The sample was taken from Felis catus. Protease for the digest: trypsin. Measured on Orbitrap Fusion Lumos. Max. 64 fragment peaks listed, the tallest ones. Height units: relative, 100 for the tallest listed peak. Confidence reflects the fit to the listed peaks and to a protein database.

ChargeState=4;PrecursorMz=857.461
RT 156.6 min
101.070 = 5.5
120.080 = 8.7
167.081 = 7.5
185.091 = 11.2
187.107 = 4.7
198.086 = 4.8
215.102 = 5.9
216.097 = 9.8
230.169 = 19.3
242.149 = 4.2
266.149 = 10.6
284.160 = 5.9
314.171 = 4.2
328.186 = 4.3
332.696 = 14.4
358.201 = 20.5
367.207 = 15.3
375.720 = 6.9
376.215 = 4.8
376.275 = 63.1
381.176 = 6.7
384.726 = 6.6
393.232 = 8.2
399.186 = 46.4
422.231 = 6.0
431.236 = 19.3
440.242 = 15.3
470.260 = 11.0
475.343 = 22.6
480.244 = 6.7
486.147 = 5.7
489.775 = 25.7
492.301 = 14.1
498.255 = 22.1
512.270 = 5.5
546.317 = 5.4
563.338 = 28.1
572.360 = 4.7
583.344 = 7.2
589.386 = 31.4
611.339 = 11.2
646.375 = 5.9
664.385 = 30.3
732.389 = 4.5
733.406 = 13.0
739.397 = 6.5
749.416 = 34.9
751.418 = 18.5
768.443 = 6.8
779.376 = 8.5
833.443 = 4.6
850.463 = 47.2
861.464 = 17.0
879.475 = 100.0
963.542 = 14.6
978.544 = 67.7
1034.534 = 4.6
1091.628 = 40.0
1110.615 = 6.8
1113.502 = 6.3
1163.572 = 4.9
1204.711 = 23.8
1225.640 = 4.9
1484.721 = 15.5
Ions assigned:
* 376.275 = y1 +K[TMT6plex]
* 475.343 = y2 +V
* 589.386 = y3 +N
* 749.416 = y4 +C[Carbamidomethyl]
* 850.463 = y5 +T
* 963.542 = y6 +L
* 1110.615 = y7 +F
* 1225.640 = y8 +D
* 1484.721 = y11 +GSD
* 393.232 = b1 +[TMT6plex]-Y
* 492.301 = b2 +V
* 563.338 = b3 +A
* 664.385 = b4 +T
* 751.418 = b5 +S
* 879.475 = b6 +Q
* 978.544 = b7 +V
* 1091.628 = b8 +L
* 1204.711 = b9 +L
* 572.360 = y3-17
* 732.389 = y4-17
* 833.443 = y5-17
* 646.375 = b4-18
* 733.406 = b5-18
* 861.464 = b6-18
* 167.081 = internal-PS-18
* 185.091 = internal-PS
* 187.107 = internal-SV
* 198.086 = internal-SQ-18
* 215.102 = internal-VD
* 216.097 = internal-SQ
* 242.149 = internal-LQ
* 266.149 = internal-PSV-18
* 284.160 = internal-PSV
* 314.171 = internal-VDV
* 328.186 = internal-DVL
* 399.186 = internal-PSVD
* 498.255 = internal-PSVDV
* 611.339 = internal-PSVDVL
* 101.070 = Imm-Q
* 120.080 = Imm-F
* 230.169 = cleaved tag
Assignment: [TMT6plex]-YVATSQVLLPSVDVLQGSDDFLTC[Carbamidomethyl]NVK[TMT6plex]
P(correct): 99%
Runners-up: -
Elemental formula: C147[13C]8H250N34[15N]2O48S; Matched intensity: 79%; Bond coverage: 18 of 26; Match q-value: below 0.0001; Species: Felis catus; Order not fixed by the main ion series: P10-Q16, G17-D19